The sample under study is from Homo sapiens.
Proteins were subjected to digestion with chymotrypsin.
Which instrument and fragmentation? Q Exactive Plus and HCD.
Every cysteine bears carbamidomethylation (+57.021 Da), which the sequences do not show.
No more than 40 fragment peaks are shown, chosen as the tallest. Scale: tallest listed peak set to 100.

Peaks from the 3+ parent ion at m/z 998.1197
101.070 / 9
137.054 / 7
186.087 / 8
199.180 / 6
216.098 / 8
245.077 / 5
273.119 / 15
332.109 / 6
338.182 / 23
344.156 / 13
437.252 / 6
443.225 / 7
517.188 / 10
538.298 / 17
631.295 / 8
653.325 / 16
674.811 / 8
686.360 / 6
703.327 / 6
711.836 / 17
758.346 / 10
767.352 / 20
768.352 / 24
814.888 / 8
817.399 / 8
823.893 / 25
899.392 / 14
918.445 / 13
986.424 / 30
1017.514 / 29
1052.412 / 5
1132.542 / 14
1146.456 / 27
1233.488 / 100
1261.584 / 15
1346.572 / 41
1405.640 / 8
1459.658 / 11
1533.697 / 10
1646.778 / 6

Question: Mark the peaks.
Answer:
101.070 immonium Q
186.087 int. GQ
216.098 b2+
245.077 int. DE
273.119 int. SGQ
332.109 int. DES
338.182 y2+
344.156 b3+
437.252 y3+
443.225 b4+
538.298 y4+
631.295 b11++
653.325 y5+
674.811 b12++
686.360 b6+
703.327 b13++
758.346 b14-H2O++
767.352 b14++
768.352 y6+
814.888 b15-H2O++
817.399 b7+
823.893 b15++
899.392 y7+
918.445 b8+
986.424 y8+
1017.514 b9+
1132.542 b10+
1146.456 y9+
1233.488 y10+
1261.584 b11+
1346.572 y11+
1405.640 b13+
1459.658 y12+
1533.697 b14+
1646.778 b15+

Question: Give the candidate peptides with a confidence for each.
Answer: TNQVSRMTVDESGQLISCSMDDTVRY [very high, 99%]

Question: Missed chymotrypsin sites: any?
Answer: 1 found, after L15.

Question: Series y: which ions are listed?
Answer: y2, y3, y4, y5, y6, y7, y8, y9, y10, y11 and y12.

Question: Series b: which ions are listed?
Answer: b2, b3, b4, b6, b7, b8, b9, b10, b11, b12, b13, b14 and b15.

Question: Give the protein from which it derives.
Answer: WD repeat-containing protein 1 (WDR1, O75083), residues 365 to 390.